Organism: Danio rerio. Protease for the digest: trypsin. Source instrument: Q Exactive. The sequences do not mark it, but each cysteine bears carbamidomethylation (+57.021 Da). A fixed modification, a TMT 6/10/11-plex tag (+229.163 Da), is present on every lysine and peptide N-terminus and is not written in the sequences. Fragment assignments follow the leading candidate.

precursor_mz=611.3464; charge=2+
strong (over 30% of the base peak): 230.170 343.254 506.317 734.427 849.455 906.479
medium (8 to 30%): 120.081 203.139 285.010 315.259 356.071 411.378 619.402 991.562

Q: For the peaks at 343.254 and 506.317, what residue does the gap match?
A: For a gap of 163.063, the match is tyrosine (Y), with residue mass 163.063.

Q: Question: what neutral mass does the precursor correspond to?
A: The calculation (m/z − 1.00728) × 2 returns 1220.678 Da.

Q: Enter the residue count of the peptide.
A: A total of 9 residues.

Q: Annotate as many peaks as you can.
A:
203.139 y2
230.170 whole tag
315.259 a1
343.254 b1
506.317 b2
619.402 b3
734.427 b4
849.455 b5
906.479 b6

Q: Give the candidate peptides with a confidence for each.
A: IYIDDGLLA
Chance of being right: 0.99
Next best: none

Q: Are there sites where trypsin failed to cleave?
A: None.